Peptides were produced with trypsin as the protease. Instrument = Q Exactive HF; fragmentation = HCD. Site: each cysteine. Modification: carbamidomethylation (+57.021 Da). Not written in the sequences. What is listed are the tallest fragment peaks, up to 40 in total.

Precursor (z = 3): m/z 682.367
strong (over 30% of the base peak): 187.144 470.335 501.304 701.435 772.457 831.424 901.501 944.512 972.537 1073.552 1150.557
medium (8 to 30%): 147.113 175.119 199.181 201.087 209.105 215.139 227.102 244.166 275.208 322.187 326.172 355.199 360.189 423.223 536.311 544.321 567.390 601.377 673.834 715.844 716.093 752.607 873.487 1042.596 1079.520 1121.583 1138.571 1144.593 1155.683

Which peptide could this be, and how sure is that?
KPYVLN[Deamidated]DLEAEASLPEKK
Estimated probability: 95%

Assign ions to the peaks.
147.113 is y(1), 275.208 is y(2), 501.304 is y(4), 772.457 is y(7), 901.501 is y(8), 972.537 is y(9), 601.377 is b(5), 831.424 is b(7), 944.512 is b(8), 1073.552 is b(9), 1144.593 is b(10), 355.199 is internal PEK

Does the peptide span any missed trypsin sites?
1 in total, after K17.

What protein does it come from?
Nucleolar protein 16 (NOP16, Q9Y3C1), residues 90 to 107.

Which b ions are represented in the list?
b5, b7, b8, b9 and b10.

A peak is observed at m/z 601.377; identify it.
m/z 601.377 is b(5): the first 5 residues (KPYVL), charge 1+.